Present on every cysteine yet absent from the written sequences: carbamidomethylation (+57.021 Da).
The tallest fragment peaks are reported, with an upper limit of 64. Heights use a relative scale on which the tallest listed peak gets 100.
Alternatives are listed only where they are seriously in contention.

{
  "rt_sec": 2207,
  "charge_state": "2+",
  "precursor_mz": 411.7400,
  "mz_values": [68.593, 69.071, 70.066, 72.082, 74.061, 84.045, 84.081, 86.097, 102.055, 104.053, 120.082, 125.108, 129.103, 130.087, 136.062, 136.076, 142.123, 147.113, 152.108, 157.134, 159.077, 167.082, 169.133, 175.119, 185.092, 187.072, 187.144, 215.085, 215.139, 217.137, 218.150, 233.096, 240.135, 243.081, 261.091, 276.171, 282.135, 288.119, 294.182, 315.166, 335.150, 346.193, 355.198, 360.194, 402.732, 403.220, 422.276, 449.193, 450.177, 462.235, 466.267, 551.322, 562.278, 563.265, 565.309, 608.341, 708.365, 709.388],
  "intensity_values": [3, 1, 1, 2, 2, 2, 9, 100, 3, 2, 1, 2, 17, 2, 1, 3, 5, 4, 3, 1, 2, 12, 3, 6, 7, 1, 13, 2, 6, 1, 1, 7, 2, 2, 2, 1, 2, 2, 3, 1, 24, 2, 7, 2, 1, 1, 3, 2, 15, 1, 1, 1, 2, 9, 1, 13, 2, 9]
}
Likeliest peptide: LTGEKFK (0.99)
Formula: C38H63N9O11; Calculated mass: 821.4647 Da; Mass error: +0.9 ppm; Bond coverage: 6 of 6; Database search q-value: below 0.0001; Precursor neutral mass: 821.465 Da; Order not shown by the fragments: none
Ion assignments: {"74.061": "imm. T", "84.045": "imm. E-H2O", "84.081": "imm. K-NH3", "86.097": "imm. L/I", "102.055": "imm. E", "120.082": "imm. F", "129.103": "y(1)-H2O+", "130.087": "y(1)-NH3+", "147.113": "y(1)+", "159.077": "int(TG)", "187.072": "int(GE)", "187.144": "a(2)+", "215.139": "b(2)+", "276.171": "y(2)-H2O+", "288.119": "int(TGE)", "294.182": "y(2)+", "315.166": "int(GEK)", "346.193": "y(6)-H2O++", "355.198": "y(6)++", "402.732": "prec-H2O++", "422.276": "y(3)+", "462.235": "int(GEKF)", "551.322": "y(4)+", "608.341": "y(5)+", "709.388": "y(6)+"}

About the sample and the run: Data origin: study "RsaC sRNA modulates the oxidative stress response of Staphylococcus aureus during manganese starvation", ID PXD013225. The sample was taken from Staphylococcus aureus. Sample details: material: cytoplasmic proteins; method: label-free nanoLC-MS/MS. Digest: trypsin.